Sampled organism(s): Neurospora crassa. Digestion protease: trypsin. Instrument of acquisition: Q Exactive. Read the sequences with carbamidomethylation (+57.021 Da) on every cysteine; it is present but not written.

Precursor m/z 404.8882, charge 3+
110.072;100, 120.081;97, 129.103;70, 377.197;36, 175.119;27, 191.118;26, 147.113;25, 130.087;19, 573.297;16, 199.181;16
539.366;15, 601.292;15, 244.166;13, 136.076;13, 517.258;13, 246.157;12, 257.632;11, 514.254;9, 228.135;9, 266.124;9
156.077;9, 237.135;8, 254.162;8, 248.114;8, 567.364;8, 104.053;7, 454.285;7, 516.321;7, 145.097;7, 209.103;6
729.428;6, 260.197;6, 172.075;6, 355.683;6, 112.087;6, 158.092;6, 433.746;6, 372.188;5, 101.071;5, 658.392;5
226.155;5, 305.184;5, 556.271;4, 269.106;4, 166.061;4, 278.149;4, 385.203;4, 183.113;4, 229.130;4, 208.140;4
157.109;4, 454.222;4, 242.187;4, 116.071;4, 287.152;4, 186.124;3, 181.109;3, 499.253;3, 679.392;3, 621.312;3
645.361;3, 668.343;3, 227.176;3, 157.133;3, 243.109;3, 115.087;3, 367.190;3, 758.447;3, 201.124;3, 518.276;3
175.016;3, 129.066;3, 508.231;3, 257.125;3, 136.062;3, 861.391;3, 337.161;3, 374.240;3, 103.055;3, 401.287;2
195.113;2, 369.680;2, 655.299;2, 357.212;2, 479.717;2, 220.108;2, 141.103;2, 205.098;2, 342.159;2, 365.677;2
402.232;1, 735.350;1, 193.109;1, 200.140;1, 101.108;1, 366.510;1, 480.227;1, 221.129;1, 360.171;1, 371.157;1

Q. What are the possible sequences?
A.
- AFGAHAGNLNLK | near certain

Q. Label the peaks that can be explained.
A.
| m/z | ion |
|---|---|
| 101.108 | immonium K |
| 110.072 | immonium H |
| 120.081 | immonium F |
| 129.103 | y1-H2O+ |
| 130.087 | y1-NH3+ |
| 147.113 | y1+ |
| 191.118 | a2+ |
| 242.187 | y2-H2O+ |
| 243.109 | int AGN |
| 244.166 | y4++ |
| 260.197 | y2+ |
| 266.124 | int GAH |
| 337.161 | int GAHA |
| 357.212 | y3-NH3+ |
| 374.240 | y3+ |
| 433.746 | y8++ |
| 658.392 | y6+ |
| 729.428 | y7+ |

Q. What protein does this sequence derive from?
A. Protein disulfide-isomerase (NCU09223, Q7S399), residues 286 to 297.

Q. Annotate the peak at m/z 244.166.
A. Peak at m/z 244.166, assigned y4++: the last 4 residues (LNLK), charge 2+.

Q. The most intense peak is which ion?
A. mz=110.072; ion=immonium H; description=the immonium ion of histidine

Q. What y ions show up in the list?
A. y1, y2, y3, y4, y6, y7 and y8.